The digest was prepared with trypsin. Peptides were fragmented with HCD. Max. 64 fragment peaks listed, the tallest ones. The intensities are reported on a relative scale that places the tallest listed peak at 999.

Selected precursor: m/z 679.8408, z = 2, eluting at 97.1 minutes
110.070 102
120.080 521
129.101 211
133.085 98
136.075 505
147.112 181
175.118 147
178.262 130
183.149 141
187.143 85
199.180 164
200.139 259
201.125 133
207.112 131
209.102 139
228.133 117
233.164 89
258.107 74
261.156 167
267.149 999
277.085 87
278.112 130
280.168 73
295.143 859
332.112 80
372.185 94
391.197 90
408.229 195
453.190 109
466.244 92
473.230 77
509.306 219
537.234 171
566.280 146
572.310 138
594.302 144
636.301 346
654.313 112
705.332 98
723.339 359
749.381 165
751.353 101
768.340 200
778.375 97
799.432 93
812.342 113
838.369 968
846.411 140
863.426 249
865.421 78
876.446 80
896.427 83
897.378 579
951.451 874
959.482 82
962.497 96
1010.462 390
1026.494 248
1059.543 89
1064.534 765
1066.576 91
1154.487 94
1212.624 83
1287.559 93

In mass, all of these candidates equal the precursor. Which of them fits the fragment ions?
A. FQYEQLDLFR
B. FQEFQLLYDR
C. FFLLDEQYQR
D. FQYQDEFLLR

Option C. b and y ion matches: 1 for A, 1 for B, 9 for C and 1 for D.

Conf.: 0.99
Identified fragments: 120.080 [imm(F)], 136.075 [imm(Y)], 175.118 [y1], 258.107 [EQ internal], 267.149 [a2], 295.143 [b2], 408.229 [b3], 466.244 [y3], 594.302 [y4], 705.332 [y5-H2O], 723.339 [y5], 838.369 [y6], 951.451 [y7], 1064.534 [y8]